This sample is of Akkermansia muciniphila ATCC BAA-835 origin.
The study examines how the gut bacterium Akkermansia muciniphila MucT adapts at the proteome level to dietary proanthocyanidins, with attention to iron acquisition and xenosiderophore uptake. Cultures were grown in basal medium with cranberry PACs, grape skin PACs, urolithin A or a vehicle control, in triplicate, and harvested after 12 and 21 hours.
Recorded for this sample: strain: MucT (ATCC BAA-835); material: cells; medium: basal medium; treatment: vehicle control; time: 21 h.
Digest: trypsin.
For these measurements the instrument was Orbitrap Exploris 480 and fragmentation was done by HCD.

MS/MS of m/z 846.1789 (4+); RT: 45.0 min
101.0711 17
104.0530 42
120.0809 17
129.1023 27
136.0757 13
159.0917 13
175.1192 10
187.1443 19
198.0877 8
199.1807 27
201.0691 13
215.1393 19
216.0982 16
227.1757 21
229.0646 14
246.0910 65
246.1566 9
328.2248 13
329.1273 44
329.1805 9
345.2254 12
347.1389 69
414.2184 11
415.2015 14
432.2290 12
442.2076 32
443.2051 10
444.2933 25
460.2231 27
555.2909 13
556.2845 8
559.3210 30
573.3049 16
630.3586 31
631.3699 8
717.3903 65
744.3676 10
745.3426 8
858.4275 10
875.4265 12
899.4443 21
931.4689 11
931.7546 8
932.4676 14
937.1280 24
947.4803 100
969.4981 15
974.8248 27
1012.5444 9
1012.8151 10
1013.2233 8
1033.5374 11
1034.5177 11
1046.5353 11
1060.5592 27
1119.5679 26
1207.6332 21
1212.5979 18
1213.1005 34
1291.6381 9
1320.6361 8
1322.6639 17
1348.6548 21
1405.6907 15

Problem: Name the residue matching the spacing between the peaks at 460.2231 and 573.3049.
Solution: Between the peaks lies a gap of 113.0818, matching leucine or isoleucine (L/I), for which the residue mass is 113.0841.

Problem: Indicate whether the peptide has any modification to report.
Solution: No modifications to list.

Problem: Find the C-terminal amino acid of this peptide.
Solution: Arginine, R.

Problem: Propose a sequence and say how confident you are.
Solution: MNTIIIGSQWGDEGKGKMIDFLTESADVVAR (prob. 99%)

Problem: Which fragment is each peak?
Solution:
947.4803: y(9)
347.1389: b(3)
717.3903: y(7)
246.0910: b(2)
329.1273: b(3)-H2O
104.0530: immonium M
1213.1005: y(22)^2 iso1
442.2076: b(4)-H2O
630.3586: y(6)
559.3210: y(5)
199.1807: int. II-CO
974.8248: y(27)^3
1060.5592: y(10)
460.2231: b(4)
1119.5679: y(21)^2
444.2933: y(4)
937.1280: y(26)^3
1207.6332: y(11)
1348.6548: y(25)^2
899.4443: y(25)^3
227.1757: int. II
187.1443: int. TI-CO
215.1393: int. TI
1212.5979: y(22)^2
120.0809: immonium F
1322.6639: y(12)
101.0711: immonium Q
573.3049: b(5)
216.0982: int. NT
229.0646: b(2)-NH3
555.2909: b(5)-H2O
328.2248: int. TII
159.0917: immonium W
345.2254: y(3)
432.2290: a(4)
1033.5374: y(19)^2
175.1192: y(1)
329.1805: int. NTI
246.1566: y(2)
198.0877: int. NT-H2O
556.2845: b(5)-NH3

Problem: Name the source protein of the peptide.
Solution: Adenylosuccinate synthetase (purA, B2UPQ6), residues 1 to 31.

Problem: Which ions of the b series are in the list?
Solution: b2, b3, b4 and b5.

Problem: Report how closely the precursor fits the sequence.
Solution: m/z (calc) = 846.1759; error = +3.6 ppm.